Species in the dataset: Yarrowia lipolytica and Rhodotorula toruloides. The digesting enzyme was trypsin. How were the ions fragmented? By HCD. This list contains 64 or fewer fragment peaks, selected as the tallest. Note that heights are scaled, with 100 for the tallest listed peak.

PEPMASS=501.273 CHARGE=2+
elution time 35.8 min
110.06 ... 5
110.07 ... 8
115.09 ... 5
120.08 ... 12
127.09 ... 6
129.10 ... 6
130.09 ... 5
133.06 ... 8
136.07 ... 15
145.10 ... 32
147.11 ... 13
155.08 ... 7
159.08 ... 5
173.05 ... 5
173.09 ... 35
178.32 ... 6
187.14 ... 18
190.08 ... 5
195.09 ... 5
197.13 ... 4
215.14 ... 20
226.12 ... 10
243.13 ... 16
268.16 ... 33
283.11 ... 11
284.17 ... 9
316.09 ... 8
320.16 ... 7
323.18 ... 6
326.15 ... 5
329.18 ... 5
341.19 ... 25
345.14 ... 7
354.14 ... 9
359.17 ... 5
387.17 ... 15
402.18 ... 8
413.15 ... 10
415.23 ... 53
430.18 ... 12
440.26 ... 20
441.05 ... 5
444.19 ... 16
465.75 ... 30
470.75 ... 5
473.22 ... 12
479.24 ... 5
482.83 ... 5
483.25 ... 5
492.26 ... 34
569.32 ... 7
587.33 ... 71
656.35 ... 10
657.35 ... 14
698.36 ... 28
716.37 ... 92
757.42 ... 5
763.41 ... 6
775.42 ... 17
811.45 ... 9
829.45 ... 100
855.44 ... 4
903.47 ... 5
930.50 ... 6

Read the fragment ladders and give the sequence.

The precursor is at m/z 501.273, its charge is 2+, and its neutral mass is 1000.531 Da.

Starting from water plus a proton (19.018), the y series reads from the C-terminus:
y1 147.11: +128.09 = K
y2 284.17: +137.06 = H
y3 341.19: +57.02 = G
y4 440.26: +99.07 = V
y5 587.33: +147.07 = F
y6 716.37: +129.04 = E
y7 829.45: +113.08 = L/I
y8 930.50: +101.05 = T
From the final y ion to the whole peptide (MH+): 71.04 = A

b series, read from the N-terminus, starting from a proton (1.007):
b2 173.09: +172.08 = a mass that would fit A + T
b? 855.44: +682.35 = an unassigned stretch
Gap from the last b ion to MH+ - H2O: 128.09 = K

Peptide matched to the spectrum: ATLEFVGHK, computed mass 1000.534 Da. These steps cannot tell L from I.

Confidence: 0.99
Matched peaks:
147.11 → y1
284.17 → y2
341.19 → y3
440.26 → y4
587.33 → y5
716.37 → y6
829.45 → y7
415.23 → y7^2
930.50 → y8
465.75 → y8^2
173.09 → b2
855.44 → b8
129.10 → y1-H2O
130.09 → y1-NH3
323.18 → y3-H2O
698.36 → y6-H2O
811.45 → y7-H2O
155.08 → b2-H2O
268.16 → b3-H2O
145.10 → a2
492.26 → p-H2O^2
187.14 → int TL-CO
195.09 → int GH
197.13 → int TL-H2O
215.14 → int TL
243.13 → int LE
110.07 → imm. H
120.08 → imm. F